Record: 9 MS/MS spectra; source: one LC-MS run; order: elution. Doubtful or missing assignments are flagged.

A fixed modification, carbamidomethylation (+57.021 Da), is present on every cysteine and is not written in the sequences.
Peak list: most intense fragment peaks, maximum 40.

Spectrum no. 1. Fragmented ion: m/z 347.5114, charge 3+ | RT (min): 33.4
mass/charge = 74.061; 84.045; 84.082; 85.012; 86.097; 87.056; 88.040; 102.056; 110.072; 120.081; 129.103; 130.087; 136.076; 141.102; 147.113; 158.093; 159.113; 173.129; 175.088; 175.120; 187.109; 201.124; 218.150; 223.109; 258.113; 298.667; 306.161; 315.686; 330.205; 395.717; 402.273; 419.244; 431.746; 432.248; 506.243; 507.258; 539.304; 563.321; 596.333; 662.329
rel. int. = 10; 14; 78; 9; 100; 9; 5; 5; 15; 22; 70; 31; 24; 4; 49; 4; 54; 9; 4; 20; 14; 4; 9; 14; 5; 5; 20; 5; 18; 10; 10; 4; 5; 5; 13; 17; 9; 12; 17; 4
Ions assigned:
* 86.10 = imm. L/I
* 84.08 = imm. K-NH3
* 136.08 = imm. Y
* 175.12 = y1
* 306.16 = y2
* 223.11 = a2
* 84.05 = imm. E-H2O
* 395.72 = y6(2+)
* 87.06 = imm. N
* 102.06 = imm. E
* 662.33 = y5
* 158.09 = y1-NH3
* 419.24 = y3
Call: SYKENIMR
Probability correct: 85%
Alternatives: other (prob. 15%)
Monoisotopic mass: 1039.5121 Da | Observed mass: 1039.512 Da

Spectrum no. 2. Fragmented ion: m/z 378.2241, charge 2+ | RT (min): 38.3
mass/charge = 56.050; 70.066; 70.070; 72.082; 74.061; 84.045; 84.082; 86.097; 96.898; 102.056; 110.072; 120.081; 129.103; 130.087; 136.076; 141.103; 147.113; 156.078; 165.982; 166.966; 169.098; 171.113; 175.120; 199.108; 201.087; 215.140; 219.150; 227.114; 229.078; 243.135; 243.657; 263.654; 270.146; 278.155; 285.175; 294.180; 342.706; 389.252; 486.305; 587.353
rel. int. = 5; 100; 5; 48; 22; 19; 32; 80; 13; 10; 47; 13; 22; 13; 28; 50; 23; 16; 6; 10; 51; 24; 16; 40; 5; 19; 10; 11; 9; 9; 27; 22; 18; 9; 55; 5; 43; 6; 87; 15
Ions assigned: no ion series assigned
Call: unknown
Observed mass: 754.434 Da

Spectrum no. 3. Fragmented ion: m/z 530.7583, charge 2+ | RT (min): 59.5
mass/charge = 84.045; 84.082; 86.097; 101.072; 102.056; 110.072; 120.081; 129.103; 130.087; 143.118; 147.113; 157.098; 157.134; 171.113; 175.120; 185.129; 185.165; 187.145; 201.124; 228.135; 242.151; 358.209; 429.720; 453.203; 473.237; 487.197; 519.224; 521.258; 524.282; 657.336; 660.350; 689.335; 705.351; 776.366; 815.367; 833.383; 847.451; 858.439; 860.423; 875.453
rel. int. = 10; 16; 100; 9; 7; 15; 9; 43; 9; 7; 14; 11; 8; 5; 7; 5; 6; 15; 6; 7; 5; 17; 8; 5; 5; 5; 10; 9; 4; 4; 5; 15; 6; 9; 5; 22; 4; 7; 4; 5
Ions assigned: no ion series assigned
Call: unknown
Observed mass: 1059.502 Da

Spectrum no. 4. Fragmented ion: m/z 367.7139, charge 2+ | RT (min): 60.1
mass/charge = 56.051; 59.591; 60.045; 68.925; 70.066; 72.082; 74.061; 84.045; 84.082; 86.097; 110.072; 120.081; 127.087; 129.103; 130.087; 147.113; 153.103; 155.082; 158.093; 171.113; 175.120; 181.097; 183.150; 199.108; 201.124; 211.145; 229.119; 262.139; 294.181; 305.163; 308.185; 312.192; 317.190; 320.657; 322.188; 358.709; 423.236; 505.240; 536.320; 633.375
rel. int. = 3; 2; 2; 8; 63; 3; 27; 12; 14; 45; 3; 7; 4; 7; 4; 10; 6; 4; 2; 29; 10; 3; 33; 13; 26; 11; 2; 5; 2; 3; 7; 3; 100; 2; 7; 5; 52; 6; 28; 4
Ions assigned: no ion series assigned
Call: unassigned
Observed mass: 733.413 Da

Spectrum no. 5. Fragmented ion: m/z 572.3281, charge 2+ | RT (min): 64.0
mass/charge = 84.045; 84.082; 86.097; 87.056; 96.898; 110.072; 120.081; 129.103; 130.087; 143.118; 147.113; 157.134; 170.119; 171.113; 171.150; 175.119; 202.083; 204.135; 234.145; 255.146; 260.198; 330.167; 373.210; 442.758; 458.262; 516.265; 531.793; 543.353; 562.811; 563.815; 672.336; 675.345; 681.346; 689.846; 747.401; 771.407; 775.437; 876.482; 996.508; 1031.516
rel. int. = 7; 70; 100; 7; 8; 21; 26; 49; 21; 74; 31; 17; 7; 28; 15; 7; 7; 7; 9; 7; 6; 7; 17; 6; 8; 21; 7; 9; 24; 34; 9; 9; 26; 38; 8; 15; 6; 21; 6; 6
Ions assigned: no ion series assigned
Call: unknown
Observed mass: 1142.642 Da

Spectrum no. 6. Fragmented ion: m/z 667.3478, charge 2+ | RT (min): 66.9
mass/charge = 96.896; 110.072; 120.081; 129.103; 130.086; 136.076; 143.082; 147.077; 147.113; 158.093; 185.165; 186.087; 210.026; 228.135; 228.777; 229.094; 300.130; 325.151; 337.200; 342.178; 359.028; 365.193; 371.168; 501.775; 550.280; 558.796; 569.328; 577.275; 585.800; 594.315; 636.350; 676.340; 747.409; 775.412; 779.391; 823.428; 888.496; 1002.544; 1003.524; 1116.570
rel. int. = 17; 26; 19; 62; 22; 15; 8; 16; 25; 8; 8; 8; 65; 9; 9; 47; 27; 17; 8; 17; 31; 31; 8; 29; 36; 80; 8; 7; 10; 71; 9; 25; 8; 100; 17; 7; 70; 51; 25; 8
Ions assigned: no ion series assigned
Call: unassigned
Observed mass: 1332.681 Da

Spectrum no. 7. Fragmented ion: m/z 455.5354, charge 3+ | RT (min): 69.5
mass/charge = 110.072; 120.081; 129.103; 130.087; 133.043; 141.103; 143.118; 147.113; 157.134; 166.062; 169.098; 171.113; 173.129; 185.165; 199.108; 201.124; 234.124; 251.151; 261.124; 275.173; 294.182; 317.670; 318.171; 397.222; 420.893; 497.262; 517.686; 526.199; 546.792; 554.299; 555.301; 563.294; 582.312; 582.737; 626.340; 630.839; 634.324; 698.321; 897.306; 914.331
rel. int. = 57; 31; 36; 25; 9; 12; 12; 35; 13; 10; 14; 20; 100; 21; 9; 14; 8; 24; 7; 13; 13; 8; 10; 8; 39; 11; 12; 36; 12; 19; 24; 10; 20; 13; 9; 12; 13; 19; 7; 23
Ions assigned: no ion series assigned
Call: unknown
Observed mass: 1363.584 Da

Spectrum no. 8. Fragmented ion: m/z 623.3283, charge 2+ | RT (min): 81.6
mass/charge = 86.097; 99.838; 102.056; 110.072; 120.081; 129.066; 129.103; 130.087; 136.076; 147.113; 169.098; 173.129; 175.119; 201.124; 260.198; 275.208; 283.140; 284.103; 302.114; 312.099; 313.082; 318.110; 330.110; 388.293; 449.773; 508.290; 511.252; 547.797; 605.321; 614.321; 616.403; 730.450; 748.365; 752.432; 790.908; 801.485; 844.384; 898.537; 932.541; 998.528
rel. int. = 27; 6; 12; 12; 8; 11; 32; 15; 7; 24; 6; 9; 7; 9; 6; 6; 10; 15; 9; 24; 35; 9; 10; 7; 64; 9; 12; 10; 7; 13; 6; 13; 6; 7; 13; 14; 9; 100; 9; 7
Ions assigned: no ion series assigned
Call: no peptide assigned
Observed mass: 1244.642 Da

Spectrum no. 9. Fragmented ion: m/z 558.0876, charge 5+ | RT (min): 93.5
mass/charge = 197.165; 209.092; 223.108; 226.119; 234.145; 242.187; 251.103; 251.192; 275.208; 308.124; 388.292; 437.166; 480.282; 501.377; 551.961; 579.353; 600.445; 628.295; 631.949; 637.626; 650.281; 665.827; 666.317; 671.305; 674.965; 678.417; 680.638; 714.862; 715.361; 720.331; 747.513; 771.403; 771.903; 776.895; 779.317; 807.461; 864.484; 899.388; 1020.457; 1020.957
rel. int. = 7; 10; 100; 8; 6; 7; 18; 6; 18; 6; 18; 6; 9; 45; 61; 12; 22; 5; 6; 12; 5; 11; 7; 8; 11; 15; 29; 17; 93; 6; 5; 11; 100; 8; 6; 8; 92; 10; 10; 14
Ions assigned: no ion series assigned
Call: none found
Observed mass: 2785.402 Da

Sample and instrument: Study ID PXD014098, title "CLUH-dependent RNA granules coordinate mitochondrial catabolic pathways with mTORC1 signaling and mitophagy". The material is from Mus musculus. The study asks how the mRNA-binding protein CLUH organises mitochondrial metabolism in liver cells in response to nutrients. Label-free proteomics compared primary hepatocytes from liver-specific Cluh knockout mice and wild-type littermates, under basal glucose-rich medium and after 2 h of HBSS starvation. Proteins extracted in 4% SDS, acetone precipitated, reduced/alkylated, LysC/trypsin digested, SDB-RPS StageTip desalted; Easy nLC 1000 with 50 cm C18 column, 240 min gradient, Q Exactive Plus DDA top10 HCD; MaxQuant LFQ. Sample conditions: material: primary hepatocytes; genotype: liver-specific Cluh knockout. Digestion of the proteins employed trypsin. Fragmentation method: HCD.